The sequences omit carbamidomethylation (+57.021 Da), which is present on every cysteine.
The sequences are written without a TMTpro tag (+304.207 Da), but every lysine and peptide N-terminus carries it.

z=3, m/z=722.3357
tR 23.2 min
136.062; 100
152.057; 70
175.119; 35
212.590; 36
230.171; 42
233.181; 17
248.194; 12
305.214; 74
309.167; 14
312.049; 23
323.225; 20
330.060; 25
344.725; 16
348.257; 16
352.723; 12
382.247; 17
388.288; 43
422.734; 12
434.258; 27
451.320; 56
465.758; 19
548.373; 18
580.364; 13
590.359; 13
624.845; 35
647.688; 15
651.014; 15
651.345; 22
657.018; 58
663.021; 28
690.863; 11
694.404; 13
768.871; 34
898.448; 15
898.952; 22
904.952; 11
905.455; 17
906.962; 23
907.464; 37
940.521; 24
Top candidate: ERRDS[+79.9663]FS[+79.9663]ENEK
Posterior probability: 0.90
Not ruled out: none in contention
Modifications: phosphorylation on S5 and phosphorylation on S7
Molecular formula: C72[13C]14H141N21[15N]4O35P2
Monoisotopic mass: 2163.9848 Da
Explained intensity: 20%
Bond coverage: 5 of 10
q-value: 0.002
Order not shown by the fragments: R3-E8
Ions assigned:
451.320: y1 +K
580.364: y2 +E
694.404: y3 +N
434.258: b1 +E
590.359: b2 +R
422.734: b4-NH3++
465.758: b5-H3PO4++
305.214: cleaved tag

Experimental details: Source organism: Mus musculus. The study looks for mechanisms of therapeutic escape in CRLF2-rearranged Ph-like acute lymphoblastic leukemia patient-derived xenografts treated in vivo with the JAK inhibitor ruxolitinib. Leukemia cells harvested at five treatment timepoints from two xenograft models were combined in one TMT16 phosphoproteomics pool. The pool was fractionated, and each run is one fraction. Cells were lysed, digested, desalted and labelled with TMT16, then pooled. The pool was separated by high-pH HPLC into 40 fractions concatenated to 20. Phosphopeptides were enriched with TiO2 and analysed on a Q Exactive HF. Recorded for this sample: run type: fraction series; material: leukemia cells from xenograft; health: CRLF2-rearranged Ph-like B-cell acute lymphoblastic leukemia; treatment: ruxolitinib in vivo; extract: TiO2 phosphopeptide enrichment; mixed channels: ruxolitinib 0, 3, 7, 28, 56 days in two xenograft models; fraction: 10. The digesting enzyme was trypsin. Peptides were fragmented with HCD and the spectra were recorded on Q Exactive HF.